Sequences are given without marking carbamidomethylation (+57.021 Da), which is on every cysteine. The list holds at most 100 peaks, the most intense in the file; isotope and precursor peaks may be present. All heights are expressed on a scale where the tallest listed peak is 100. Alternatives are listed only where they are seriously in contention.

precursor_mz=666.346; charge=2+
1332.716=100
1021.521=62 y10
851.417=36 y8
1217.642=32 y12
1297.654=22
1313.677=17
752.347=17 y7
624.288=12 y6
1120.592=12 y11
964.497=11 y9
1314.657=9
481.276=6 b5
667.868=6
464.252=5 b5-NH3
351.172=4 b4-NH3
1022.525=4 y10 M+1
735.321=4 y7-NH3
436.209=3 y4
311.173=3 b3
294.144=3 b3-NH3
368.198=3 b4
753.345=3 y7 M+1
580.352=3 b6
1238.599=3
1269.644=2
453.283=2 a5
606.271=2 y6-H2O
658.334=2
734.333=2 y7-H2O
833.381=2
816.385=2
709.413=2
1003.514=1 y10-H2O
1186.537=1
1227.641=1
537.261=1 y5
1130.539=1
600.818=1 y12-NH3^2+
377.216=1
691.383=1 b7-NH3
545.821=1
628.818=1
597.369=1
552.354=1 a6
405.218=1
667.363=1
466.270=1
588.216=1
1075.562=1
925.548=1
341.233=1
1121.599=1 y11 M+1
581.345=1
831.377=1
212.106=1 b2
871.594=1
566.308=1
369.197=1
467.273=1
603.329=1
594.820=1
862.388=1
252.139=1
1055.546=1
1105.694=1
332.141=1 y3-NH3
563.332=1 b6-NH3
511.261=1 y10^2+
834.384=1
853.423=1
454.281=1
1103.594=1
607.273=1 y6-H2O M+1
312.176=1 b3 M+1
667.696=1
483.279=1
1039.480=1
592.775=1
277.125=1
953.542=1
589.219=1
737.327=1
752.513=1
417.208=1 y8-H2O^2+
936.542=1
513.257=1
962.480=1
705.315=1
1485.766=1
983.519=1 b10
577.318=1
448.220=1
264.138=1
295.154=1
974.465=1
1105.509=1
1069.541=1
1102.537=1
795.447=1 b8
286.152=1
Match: NPVGIVQSTSSDK
Estimated probability: 99%
Mods: none
Elemental formula: C55H94N16O22
Matched intensity: 54%
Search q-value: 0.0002
Precursor neutral mass: 1330.677 Da
Specificity: one end was not made by the enzyme
Order not fixed by the main ion series: S11-K13

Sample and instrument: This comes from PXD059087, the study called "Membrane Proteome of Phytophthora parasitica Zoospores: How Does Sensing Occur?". The sample under study is from Phytophthora nicotianae. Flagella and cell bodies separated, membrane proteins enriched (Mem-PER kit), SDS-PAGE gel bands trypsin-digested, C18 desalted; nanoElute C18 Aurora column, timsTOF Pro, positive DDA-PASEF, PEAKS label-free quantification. Sample conditions: material: zoospore flagella membrane fraction; time: zoospore stage; medium: V8 liquid medium, then 2% water agar for 7 days, zoospores released in water; extract: membrane-enriched (Mem-PER), SDS-PAGE gel band in-gel tryptic digest. Digestion: trypsin. Mass spectrometer used: timsTOF Pro.